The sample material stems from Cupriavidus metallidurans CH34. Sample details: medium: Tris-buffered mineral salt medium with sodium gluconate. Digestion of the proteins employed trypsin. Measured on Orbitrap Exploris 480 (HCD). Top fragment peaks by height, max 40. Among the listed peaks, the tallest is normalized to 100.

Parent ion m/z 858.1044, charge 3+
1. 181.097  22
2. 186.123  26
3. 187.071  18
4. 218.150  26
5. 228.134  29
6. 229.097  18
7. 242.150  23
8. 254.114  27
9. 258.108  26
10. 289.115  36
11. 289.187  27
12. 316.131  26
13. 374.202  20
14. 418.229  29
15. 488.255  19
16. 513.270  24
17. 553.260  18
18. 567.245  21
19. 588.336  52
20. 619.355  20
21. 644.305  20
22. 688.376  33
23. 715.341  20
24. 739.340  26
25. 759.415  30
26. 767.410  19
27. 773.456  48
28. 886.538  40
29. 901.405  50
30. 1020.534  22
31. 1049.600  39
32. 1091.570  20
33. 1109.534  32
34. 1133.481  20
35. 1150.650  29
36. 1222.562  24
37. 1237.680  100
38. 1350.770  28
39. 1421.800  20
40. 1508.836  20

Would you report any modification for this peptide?
Yes. On the peptide: carbamidomethylation on K18.

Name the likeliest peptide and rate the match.
MPSSLQAADYSAISTYLK[Carbamidomethyl]AVEAAK [very likely]

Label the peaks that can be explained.
218.150 y2+ +AK, 289.187 y3+ +A, 418.229 y4+ +E, 588.336 y6+ +AV, 773.456 y7+ +K[Carbamidomethyl], 886.538 y8+ +L, 1049.600 y9+ +Y, 1150.650 y10+ +T, 1237.680 y11+ +S, 1350.770 y12+ +I, 1421.800 y13+ +A, 1508.836 y14+ +S, 229.097 b2+ +MP, 316.131 b3+ +S, 644.305 b6+ +SLQ, 715.341 b7+ +A, 901.405 b9+ +AD, 1222.562 b12+ +YSA, 1020.534 y19-NH3++, 1133.481 b11-H2O+, 187.071 int. AD, 242.150 int. LQ, 258.108 int. AAD, 513.270 int. PSSLQ

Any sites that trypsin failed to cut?
Zero missed sites.

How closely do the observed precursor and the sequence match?
Theoretical m/z 858.1036; mass error +0.9 ppm.

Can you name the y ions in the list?
y2, y3, y4, y6, y7, y8, y9, y10, y11, y12, y13 and y14.

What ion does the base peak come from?
Peak at m/z 1237.680, assigned y11+: the last 11 residues (STYLKAVEAAK), charge 1+.